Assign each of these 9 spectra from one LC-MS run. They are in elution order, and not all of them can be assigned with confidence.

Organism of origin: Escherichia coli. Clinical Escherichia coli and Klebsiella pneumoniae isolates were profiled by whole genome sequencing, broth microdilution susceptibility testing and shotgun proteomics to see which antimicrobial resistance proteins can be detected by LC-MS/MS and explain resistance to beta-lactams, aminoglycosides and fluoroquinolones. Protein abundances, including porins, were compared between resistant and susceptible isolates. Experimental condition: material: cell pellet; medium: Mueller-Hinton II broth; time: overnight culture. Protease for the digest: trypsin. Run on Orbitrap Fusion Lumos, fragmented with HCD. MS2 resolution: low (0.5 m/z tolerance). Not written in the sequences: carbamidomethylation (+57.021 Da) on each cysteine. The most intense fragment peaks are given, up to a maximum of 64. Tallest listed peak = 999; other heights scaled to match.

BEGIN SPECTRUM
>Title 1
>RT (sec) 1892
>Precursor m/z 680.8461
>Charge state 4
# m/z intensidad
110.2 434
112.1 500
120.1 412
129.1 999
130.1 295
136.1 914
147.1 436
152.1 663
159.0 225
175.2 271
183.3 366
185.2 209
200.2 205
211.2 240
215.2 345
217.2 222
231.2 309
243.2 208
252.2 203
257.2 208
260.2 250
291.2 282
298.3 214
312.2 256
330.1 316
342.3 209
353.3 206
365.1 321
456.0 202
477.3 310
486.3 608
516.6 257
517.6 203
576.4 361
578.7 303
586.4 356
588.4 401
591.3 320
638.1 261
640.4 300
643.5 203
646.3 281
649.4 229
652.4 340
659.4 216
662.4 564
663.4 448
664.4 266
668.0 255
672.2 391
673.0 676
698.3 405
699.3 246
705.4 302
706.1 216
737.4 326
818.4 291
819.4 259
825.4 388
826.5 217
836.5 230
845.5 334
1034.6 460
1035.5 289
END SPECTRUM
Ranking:
* KHN[Deamidated]LPHNSLNFVFHGGSGSTAQEIK	50%
* KHNLPHN[Deamidated]SLNFVFHGGSGSTAQEIK	25%
* KHNLPHNSLN[Deamidated]FVFHGGSGSTAQEIK	15%
Protein: Fructose-bisphosphate aldolase class 2 (fbaA, P0AB72)
Assignments under the best match:
- y1-H2O, 129.1
- y11, 1034.6
- y1, 147.1
- imm. H, 110.2
- imm. F, 120.1
- y5, 588.4
- y12^2, 586.4
- b11^2, 652.4
- b5, 591.3
- y11 isotope, 1035.5
- y2, 260.2
- b18^3, 649.4
- y2-NH3, 243.2
- a3, 353.3

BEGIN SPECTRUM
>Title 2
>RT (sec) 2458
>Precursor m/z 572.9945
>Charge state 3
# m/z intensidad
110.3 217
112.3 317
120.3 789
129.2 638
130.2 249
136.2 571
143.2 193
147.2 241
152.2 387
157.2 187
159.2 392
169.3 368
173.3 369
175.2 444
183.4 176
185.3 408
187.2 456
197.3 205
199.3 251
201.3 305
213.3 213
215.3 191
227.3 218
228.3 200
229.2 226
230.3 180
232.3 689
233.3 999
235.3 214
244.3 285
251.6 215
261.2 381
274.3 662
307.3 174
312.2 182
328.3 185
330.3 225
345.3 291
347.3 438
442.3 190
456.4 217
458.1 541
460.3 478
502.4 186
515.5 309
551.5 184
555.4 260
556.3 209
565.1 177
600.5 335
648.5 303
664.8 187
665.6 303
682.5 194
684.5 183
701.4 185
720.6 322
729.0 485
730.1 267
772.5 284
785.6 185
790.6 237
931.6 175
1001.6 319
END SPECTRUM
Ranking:
* IFVDKLTQAQLIN[Deamidated]GR	98%
Elemental formula: C77H129N21O23
Precursor mass error: +2.7 ppm
Cleavages seen: 8 of 14
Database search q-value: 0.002
Protein: Uncharacterized protein YaiL (yaiL, P51024)
Assignments:
- a2, 233.3
- imm. F, 120.3
- y2, 232.3
- y13^2, 729.0
- y4, 460.3
- y1, 175.2
- y3, 347.3
- b2, 261.2
- y9, 1001.6
- y7, 772.5
- y5-H2O, 555.4
- y1-H2O, 157.2
- y6, 701.4
- y6-NH3, 684.5

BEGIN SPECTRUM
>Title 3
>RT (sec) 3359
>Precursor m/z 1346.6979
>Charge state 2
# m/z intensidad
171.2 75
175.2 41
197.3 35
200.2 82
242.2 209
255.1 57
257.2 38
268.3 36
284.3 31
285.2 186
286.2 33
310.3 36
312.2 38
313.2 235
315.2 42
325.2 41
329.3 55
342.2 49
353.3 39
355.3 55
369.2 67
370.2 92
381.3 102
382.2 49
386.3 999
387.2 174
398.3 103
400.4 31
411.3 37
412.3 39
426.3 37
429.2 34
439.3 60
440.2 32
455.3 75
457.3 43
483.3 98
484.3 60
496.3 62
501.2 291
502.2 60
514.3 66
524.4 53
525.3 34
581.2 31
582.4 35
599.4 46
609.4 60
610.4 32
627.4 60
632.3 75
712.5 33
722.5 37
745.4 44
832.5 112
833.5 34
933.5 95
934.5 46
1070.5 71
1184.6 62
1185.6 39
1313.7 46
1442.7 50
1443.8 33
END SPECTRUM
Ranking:
* IGAAIGSGIGGLGLIEENHTSLMN[Deamidated]GGPR	98%
Elemental formula: C114H190N34O39S
Precursor mass error: +6.0 ppm
Cleavages seen: 17 of 27
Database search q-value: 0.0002
Protein: 3-oxoacyl-[acyl-carrier-protein] synthase 2 (fabF, P0AAI7)
Assignments:
- y4, 386.3
- y5, 501.2
- b4, 313.2
- b3, 242.2
- a4, 285.2
- y4 isotope, 387.2
- y8, 832.5
- a5, 398.3
- b6 or y5-H2O, 483.3
- y9, 933.5
- b2, 171.2
- a6, 455.3
- y6, 632.3
- y10, 1070.5
- y4-NH3, 369.2
- y11, 1184.6
- y5 isotope, 502.2
- b8, 627.4
- b8-H2O, 609.4
- y2-NH3, 255.1
- y3, 329.3
- y13, 1442.7
- y12, 1313.7
- a8, 599.4
- y9 isotope, 934.5
- y7, 745.4
- y1, 175.2
- y11 isotope, 1185.6
- y3-NH3, 312.2
- b5, 426.3
- b9-H2O, 722.5
- y8 isotope, 833.5
- y13 isotope, 1443.8
- a9, 712.5

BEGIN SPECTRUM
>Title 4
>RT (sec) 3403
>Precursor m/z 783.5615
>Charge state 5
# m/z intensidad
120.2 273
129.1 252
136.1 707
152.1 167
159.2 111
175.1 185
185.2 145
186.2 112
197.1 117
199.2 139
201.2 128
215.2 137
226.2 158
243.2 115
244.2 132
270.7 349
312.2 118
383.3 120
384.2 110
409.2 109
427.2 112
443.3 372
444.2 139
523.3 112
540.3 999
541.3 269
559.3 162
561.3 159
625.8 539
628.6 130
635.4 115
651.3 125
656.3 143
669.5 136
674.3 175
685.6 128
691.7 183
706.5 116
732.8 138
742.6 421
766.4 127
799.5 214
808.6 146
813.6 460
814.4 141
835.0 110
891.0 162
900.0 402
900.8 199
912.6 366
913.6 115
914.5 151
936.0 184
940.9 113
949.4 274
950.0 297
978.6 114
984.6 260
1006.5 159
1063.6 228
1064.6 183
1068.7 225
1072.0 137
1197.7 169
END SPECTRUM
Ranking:
* TREGN[Deamidated]DFYHEMTDSNVIDKVSLVYGQMNEPPGNR	95%
Elemental formula: C166H253N47O59S2
Precursor mass error: +0.7 ppm
Cleavages seen: 13 of 33
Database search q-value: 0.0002
Protein: ATP synthase subunit beta (atpD, P0ABB6)
Assignments:
- y5, 540.3
- imm. Y, 136.1
- b10^2, 625.8
- b15^2, 900.0
- y4, 443.3
- y5^2, 270.7
- b16^2, 949.4
- imm. F, 120.2
- b18^2, 1063.6
- b13^2, 799.5
- y1, 175.1
- b6, 674.3
- b5, 559.3
- b9^2, 561.3
- y8, 914.5
- b6-H2O, 656.3
- y6, 669.5
- y7-NH3, 766.4
- y6-H2O, 651.3
- y5-NH3, 523.3
- b4-NH3, 427.2

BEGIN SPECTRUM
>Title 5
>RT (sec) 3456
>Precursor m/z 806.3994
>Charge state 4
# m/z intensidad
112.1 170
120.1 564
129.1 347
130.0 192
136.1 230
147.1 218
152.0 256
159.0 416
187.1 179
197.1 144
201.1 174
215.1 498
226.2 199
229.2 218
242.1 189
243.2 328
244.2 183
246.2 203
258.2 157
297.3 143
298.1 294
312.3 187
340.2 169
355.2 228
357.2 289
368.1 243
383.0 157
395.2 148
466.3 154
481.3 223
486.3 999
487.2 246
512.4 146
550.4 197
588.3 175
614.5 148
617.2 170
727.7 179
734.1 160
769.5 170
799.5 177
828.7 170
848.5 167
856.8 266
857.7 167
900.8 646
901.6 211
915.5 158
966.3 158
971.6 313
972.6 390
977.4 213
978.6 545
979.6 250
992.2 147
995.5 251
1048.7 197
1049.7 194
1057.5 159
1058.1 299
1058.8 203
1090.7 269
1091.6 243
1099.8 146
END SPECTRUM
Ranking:
* ELSAEGFNFIGTGVSGGEEGALKGPSIMPGGQK with an M+1 precursor	85%
Elemental formula: C140H221N37O48S
Cleavages seen: 12 of 32
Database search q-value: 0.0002
Protein: 6-phosphogluconate dehydrogenase, decarboxylating (gnd, P00350)
Assignments:
- y5, 486.3
- y19^2, 900.8
- imm. F, 120.1
- y21^2, 978.6
- a2, 215.1
- y1-H2O, 129.1
- b2, 243.2
- y10, 971.6
- b9, 995.5
- y5 isotope, 487.2
- y1, 147.1
- b9-H2O, 977.4
- y11^2, 550.4
- b3-H2O, 312.3
- y8-H2O, 799.5
- y6, 617.2
- y17^2, 828.7
- b8, 848.5
- y23^2, 1057.5
- y2-NH3, 258.2
- b5-H2O, 512.4
- y11, 1099.8

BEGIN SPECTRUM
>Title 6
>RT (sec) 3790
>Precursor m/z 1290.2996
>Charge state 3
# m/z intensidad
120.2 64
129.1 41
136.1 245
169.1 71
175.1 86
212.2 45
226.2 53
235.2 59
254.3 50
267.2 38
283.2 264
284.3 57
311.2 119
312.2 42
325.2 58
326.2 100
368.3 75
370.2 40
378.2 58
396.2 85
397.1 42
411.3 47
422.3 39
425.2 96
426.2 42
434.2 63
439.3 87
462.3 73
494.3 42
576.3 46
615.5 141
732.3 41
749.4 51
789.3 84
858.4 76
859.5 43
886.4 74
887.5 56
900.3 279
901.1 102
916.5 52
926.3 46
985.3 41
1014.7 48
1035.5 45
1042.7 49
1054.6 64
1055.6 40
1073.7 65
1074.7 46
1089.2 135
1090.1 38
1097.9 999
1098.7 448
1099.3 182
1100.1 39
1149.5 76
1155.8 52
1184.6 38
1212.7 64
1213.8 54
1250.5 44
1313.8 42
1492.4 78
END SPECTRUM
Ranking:
* YFNPVGAHPSGDMGEDPQGIPNNLMPYIAQVAVGRR with an M+1 precursor	45%
* YFNPVGAHPSGDMGEDPQGIPNN[Deamidated]LMPYIAQVAVGRR	20%
* YFNPVGAHPSGDMGEDPQGIPN[Deamidated]NLMPYIAQVAVGRR	15%
* YFNPVGAHPSGDMGEDPQGIPNNLMPYIAQ[Deamidated]VAVGRR	5%
Protein: UDP-glucose 4-epimerase (galE, P09147)
Assignments under the best match:
- y20^2, 1097.9
- y16^2, 900.3
- a2, 283.2
- imm. Y, 136.1
- y11^2, 615.5
- b2, 311.2
- b3, 425.2
- y1, 175.1
- b8, 886.4
- imm. F, 120.2
- y11-NH3, 1212.7
- y11-NH3 isotope, 1213.8
- b7, 749.4
- b20^2, 1035.5
- y24^2, 1313.8
- y18^2, 985.3
- y3-H2O, 370.2

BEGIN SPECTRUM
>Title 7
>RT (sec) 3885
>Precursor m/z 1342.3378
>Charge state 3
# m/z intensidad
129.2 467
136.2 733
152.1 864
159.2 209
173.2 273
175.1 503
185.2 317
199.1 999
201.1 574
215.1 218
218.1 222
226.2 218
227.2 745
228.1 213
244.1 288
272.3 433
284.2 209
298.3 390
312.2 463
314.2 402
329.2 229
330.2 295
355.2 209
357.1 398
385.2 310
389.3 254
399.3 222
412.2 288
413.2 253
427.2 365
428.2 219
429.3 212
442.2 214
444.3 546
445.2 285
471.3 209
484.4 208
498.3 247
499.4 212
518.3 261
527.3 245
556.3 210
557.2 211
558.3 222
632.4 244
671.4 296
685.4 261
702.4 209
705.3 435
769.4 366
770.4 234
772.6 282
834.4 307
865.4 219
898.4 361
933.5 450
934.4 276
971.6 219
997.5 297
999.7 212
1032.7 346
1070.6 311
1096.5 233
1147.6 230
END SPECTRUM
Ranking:
* LIAEAMDKVGKEGVITVEDGTGLQDELDVVEGM[Oxidation]QFDR with an M+2 precursor	85%
Elemental formula: C171H280N44O63S2
Cleavages seen: 11 of 36
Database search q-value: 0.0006
Protein: Chaperonin GroEL (groEL, P0A6F7)
Assignments:
- a2, 199.1
- b2, 227.2
- y1, 175.1
- b3, 298.3
- y6, 769.4
- b4, 427.2
- y7, 898.4
- y19^2, 1070.6
- y6^2, 385.2
- y8, 997.5
- b5, 498.3
- y6 isotope, 770.4
- y9, 1096.5
- a4, 399.3
- b9, 971.6

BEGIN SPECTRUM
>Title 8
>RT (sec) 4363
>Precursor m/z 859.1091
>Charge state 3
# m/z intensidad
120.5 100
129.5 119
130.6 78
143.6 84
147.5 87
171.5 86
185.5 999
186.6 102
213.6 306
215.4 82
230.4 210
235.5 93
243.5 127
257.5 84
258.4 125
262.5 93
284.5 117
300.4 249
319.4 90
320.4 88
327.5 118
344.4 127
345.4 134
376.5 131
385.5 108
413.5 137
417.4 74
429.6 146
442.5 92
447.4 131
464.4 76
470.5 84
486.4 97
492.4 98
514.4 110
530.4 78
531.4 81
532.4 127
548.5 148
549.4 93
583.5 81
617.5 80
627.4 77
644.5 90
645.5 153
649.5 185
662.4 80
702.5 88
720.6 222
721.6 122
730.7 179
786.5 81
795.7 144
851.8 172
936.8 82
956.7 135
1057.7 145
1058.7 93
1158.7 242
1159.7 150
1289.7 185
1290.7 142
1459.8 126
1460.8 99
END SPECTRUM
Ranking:
* VINDN[Deamidated]FGIIEGLMTTVHATTATQK	50%
* VINDNFGIIEGLMTTVHATTATQK with an M+1 precursor	20%
* VIN[Deamidated]DNFGIIEGLMTTVHATTATQK	10%
Assignments under the best match:
- a2, 185.5
- b2, 213.6
- y11, 1158.7
- y7, 720.6
- y6, 649.5
- y12, 1289.7
- y14^2, 730.7
- y16^2, 851.8
- y12^2, 645.5
- y11 isotope, 1159.7
- y5, 548.5
- y8^2, 429.6
- y10, 1057.7
- y12 isotope, 1290.7
- y9, 956.7
- y3, 376.5
- y4, 447.4
- y14, 1459.8
- y7 isotope, 721.6
- b3, 327.5
- y14 isotope, 1460.8
- y10 isotope, 1058.7
- b4, 442.5
- y18^2, 936.8
- y5-NH3, 531.4
- y5-H2O, 530.4

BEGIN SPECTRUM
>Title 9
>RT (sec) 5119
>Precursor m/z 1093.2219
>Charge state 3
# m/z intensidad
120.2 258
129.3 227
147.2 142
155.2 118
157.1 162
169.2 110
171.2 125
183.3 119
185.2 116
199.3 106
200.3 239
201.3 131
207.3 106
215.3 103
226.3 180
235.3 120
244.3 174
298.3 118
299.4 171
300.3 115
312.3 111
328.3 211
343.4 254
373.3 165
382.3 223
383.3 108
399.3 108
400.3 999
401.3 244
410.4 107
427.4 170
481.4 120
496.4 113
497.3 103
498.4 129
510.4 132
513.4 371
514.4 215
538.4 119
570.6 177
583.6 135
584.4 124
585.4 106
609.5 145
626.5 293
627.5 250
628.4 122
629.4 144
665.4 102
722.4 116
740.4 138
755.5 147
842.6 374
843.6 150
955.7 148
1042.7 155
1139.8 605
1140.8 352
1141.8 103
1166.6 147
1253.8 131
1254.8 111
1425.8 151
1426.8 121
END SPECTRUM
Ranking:
* GVSFFN[Deamidated]SVGGNVVAQVTGMGDNPSLSELIGPVK	85%
* GVSFFNSVGGN[Deamidated]VVAQVTGMGDNPSLSELIGPVK	10%
Elemental formula: C144H229N37O48S
Precursor mass error: +3.1 ppm
Cleavages seen: 17 of 32
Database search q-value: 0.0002
Protein: ATP synthase gamma chain (atpG, P0ABA8)
Assignments under the best match:
- y4, 400.3
- y11, 1139.8
- y8, 842.6
- y5, 513.4
- y11 isotope, 1140.8
- y6, 626.5
- imm. F, 120.2
- y3, 343.4
- y4 isotope, 401.3
- a2 or y1-H2O, 129.3
- y4-H2O, 382.3
- b3-H2O, 226.3
- y11^2, 570.6
- b3, 244.3
- b4-H2O, 373.3
- b2, 157.1
- y10, 1042.7
- y14, 1425.8
- y8 isotope, 843.6
- y9, 955.7
- y7, 755.5
- b12, 1166.6
- y6-NH3, 609.5
- y1, 147.2
- b7, 740.4
- y12, 1253.8
- y14 isotope, 1426.8
- b5, 538.4
- b7-H2O, 722.4
- y5-NH3, 496.4
- y12 isotope, 1254.8